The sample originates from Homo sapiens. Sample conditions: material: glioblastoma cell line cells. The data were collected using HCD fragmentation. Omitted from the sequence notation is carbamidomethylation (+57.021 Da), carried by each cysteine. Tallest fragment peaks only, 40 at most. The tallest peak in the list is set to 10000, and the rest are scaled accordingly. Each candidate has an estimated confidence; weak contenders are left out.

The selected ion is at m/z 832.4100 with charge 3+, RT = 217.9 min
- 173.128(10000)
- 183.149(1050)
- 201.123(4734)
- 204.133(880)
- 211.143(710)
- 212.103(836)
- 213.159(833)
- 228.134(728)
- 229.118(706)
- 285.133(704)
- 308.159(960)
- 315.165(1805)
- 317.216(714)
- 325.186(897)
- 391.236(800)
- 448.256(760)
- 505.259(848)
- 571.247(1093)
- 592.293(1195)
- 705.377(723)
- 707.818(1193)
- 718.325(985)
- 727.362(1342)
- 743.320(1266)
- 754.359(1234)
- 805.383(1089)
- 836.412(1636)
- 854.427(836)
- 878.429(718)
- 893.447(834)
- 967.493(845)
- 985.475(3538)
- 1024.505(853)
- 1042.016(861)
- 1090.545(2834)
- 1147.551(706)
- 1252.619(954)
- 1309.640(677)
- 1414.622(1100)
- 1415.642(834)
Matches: {"SINPLGGFVHYGEVTNDFVMLKG via the M+1 peak": 0.60, "SIN(deam)PLGGFVHYGEVTNDFVMLKG": 0.25}
A deamidated peptide is hard to tell from a heavier isotope of the unmodified one.
Peaks accounted for under the best match: 173.128: a2, 183.149: internal-PL-CO, 201.123: b2, 204.133: y2, 211.143: internal-PL, 212.103: internal-NP, 228.134: internal-IN, 229.118: internal-EV, 315.165: b3, 317.216: y3, 325.186: internal-INP, 448.256: y4, 727.362: b14-NH3^2+, 805.383: y14^2+, 985.475: y18^2+, 1024.505: y9, 1042.016: y19^2+, 1090.545: y20^2+, 1147.551: y21^2+, 1252.619: y11, 1309.640: y12